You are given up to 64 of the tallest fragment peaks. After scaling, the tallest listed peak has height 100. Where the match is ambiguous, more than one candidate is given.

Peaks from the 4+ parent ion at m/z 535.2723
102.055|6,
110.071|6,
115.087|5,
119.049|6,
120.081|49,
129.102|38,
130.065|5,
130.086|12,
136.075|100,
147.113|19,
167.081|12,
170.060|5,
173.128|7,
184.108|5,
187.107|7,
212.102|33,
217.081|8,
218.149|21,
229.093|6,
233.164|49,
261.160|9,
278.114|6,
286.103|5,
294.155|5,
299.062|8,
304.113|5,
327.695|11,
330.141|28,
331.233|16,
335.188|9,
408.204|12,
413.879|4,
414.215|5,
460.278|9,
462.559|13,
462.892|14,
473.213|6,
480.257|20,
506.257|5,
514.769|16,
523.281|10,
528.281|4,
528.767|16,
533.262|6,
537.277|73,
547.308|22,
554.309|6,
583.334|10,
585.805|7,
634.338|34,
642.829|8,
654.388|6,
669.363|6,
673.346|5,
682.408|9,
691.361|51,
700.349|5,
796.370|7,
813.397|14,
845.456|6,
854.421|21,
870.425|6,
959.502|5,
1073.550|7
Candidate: FIKGHVYNNPNYGSSELAK, 99%
Mods: none
Molecular formula: C97H144N26O29
Intensity explained: 74%
Protein match: Arylacetamide deacetylase (AADAC, P22760)
Protein positions: 291-309
Neutral mass: 2137.060 Da
Order not fixed by the main ion series: F1-I2, K3-H5, Y7-N8
Fragment annotation: Imm-E = 102.06 | Imm-H = 110.07 | Imm-F = 120.08 | y1-H2O = 129.10 | y1-NH3 = 130.09 | Imm-Y = 136.08 | y1 = 147.11 | internal-NP-CO = 184.11 | internal-NP = 212.10 | internal-SE = 217.08 | y2 = 218.15 | internal-NN = 229.09 | a2 = 233.16 | b2 = 261.16 | internal-YN = 278.11 | internal-SSE-H2O = 286.10 | internal-GHV = 294.16 | internal-SSE = 304.11 | y3 = 331.23 | y4 = 460.28 | b8²⁺ = 480.26 | b9-NH3²⁺ = 528.77 | y10²⁺ = 533.26 | b9²⁺ = 537.28 | y5 = 547.31 | b5 = 583.33 | b10²⁺ = 585.81 | y6 = 634.34 | b11²⁺ = 642.83 | y7-H2O = 673.35 | b6 = 682.41 | y7 = 691.36 | y8 = 854.42 | b8 = 959.50 | b9 = 1073.55

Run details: Species sampled: Homo sapiens. Digestion of the proteins employed trypsin. Fragment ions were generated by HCD.